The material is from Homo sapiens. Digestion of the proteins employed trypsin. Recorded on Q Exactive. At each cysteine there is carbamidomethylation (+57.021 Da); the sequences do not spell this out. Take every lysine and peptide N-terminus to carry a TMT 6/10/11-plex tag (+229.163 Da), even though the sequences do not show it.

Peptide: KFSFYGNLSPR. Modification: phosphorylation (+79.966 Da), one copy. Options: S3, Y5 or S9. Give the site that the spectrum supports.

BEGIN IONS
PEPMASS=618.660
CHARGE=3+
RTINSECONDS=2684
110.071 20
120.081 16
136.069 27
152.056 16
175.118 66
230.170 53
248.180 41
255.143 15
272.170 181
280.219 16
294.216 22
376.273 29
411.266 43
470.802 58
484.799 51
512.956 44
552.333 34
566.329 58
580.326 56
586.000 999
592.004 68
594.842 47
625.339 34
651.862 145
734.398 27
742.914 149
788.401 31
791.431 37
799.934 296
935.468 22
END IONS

It sits on S9: KFSFYGNLS[+79.9663]PR. Putting the modification on S9 matches b5^2 at 566.329, b6^2 at 594.842 and b7^2 at 651.862; putting it on Y5 does not. The modification must be on S9, not on S3, to fit b4^2 at 484.799, b5^2 at 566.329 and b7^2 at 651.862.

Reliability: confident, 99%
Peak labels: {"586.00": "parent-H3PO4^3", "272.17": "y2", "742.91": "b9-H3PO4^2", "651.86": "b7^2", "175.12": "y1", "566.33": "b5^2", "230.17": "tag ion", "484.80": "b4^2", "594.84": "b6^2", "411.27": "b3^2", "625.34": "y6-H3PO4", "788.40": "y7-H3PO4", "294.22": "b1^2", "935.47": "y8-H3PO4", "120.08": "immonium F", "255.14": "y2-NH3"}